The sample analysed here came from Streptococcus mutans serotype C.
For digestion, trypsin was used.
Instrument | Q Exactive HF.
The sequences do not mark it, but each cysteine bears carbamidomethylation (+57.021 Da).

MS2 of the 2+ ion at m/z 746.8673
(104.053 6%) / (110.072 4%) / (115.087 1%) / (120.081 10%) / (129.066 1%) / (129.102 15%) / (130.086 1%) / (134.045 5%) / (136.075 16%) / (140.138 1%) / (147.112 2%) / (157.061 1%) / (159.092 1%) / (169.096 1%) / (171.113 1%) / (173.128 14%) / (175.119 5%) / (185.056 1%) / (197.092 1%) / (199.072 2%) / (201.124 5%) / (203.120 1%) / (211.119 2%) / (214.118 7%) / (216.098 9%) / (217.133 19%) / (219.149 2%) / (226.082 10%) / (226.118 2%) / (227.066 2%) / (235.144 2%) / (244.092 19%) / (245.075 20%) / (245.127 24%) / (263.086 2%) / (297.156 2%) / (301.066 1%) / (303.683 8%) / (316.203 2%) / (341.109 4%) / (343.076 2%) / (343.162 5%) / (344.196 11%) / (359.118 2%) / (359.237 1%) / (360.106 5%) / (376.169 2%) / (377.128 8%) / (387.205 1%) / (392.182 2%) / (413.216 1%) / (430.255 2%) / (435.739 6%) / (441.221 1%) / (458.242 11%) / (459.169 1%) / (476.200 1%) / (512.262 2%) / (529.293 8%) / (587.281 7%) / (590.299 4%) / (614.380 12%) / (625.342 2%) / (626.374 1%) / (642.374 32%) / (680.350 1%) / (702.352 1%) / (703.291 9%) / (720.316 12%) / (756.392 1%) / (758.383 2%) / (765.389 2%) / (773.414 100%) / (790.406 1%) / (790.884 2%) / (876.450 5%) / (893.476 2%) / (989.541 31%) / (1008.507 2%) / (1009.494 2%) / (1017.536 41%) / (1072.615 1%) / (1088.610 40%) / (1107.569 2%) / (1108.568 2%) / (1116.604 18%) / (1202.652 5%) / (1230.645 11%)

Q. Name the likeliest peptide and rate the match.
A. ARVMALMPFVNED
Est. probability: 99%

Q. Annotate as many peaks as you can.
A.
ion	m/z
y(1)	134.045
y(2)	263.086
y(3)	377.128
y(4)	476.200
y(6)	720.316
b(5)	529.293
b(6)	642.374
b(7)	773.414
b(7)²⁺	387.205
b(8)²⁺	435.739
b(9)	1017.536
b(10)	1116.604
b(11)	1230.645
b(12)²⁺	680.350
y(2)-H2O	245.075
y(3)-H2O	359.118
y(3)-NH3	360.106
y(4)-NH3	459.169
y(6)-NH3	703.291
y(12)-H2O²⁺	702.352
b(2)-NH3	211.119
b(4)-NH3	441.221
b(5)-NH3	512.262
b(6)-NH3	625.342
b(7)-NH3	756.392
a(6)	614.380
a(9)	989.541
a(10)	1088.610
a(11)	1202.652
internal VN	214.118
internal NE-CO	216.098
internal PF-CO	217.133
internal NE-H2O	226.082
internal NE	244.092
internal PF	245.127
internal VNE	343.162
internal PFV	344.196
internal MPF	376.169
internal PFVN	458.242
internal PFVNE	587.281
imm. M	104.053
imm. F	120.081